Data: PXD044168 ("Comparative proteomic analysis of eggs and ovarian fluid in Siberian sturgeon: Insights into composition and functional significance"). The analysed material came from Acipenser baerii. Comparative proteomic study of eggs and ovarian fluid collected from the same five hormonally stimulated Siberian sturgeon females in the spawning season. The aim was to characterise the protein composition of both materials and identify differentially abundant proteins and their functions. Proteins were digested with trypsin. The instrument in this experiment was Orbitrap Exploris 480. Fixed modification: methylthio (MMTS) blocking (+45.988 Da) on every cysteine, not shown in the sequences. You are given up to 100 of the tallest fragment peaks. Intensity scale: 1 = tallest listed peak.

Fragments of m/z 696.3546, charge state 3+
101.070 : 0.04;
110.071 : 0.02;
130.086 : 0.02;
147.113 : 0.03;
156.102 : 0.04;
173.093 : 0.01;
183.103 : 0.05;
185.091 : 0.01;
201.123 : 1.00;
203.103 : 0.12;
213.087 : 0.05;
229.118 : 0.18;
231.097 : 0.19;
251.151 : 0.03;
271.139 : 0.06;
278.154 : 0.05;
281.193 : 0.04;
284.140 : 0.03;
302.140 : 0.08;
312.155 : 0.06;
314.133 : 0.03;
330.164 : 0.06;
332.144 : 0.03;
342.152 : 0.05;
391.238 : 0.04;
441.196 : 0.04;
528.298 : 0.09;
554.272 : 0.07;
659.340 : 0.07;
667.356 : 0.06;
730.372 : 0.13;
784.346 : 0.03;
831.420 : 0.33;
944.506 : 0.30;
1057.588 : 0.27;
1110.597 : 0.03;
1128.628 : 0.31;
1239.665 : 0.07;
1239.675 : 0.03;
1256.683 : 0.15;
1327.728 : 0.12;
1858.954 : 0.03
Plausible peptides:
1. DITETEAAQALLTAMHLMK: 0.99
Modified residues: none; Backbone bonds with an ion: 14 of 18; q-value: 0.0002; Observed mass: 2086.042 Da; Order not fixed by the main ion series: D1-I2, E4-A7
Assignments:
ion	m/z
immonium Q	101.070
immonium H	110.071
y1-NH3	130.086
y1	147.113
internal TA	173.093
a2	201.123
internal TE-CO	203.103
internal TE-H2O	213.087
b2	229.118
internal TE	231.097
internal HL	251.151
internal AAQ	271.139
y2	278.154
b3-H2O	312.155
internal TET-H2O	314.133
b3	330.164
internal TET	332.144
y3	391.238
b4-H2O	441.196
y4	528.298
y5	659.340
y6	730.372
y7	831.420
y8	944.506
y9	1057.588
y10	1128.628
y11-NH3	1239.665
y11	1256.683
y12	1327.728
y17	1858.954